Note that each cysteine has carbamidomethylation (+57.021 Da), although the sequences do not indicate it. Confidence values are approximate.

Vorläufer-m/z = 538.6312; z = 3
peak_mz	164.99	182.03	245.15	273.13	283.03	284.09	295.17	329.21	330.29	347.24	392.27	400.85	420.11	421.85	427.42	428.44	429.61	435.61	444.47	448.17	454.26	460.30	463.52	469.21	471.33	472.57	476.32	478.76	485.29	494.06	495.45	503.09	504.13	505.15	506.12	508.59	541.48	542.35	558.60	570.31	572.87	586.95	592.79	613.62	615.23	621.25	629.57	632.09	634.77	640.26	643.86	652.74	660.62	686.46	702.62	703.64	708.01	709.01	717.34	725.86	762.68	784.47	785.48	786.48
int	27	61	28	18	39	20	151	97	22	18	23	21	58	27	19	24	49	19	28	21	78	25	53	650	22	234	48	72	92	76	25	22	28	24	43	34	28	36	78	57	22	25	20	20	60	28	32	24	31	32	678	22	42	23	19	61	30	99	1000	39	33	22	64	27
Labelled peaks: {"717.34": "b14++", "643.86": "b13++", "472.57": "y8++ or b14-H2O+++", "329.21": "y2", "542.35": "b5", "427.42": "b4"}
Plausible peptides: {"ARAKDAGGKILGFFY": 0.99}
Molecular formula: C76H116N20O19
Calculated monoisotopic mass: 1612.8726 Da
Mass error: -0.5 ppm
Backbone bonds with an ion: 4 of 14
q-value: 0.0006
From protein: Small ribosomal subunit protein uS8A (rps2201, P0CT58)
Location: 116-130
Order not fixed by the main ion series: A1-K4, A6-F13

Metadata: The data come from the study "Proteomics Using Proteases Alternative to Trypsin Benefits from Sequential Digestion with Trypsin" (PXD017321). The sample under study is from Schizosaccharomyces pombe OY26. Experimental condition: strain: oy26; material: whole cell lysate; extract: in-gel digest with GluC. The protein sample was treated with Glu-C for digestion. The fragmentation method was CID, and the measurements were made on LTQ Orbitrap Elite. Expect fragment mass errors of up to 0.5 m/z.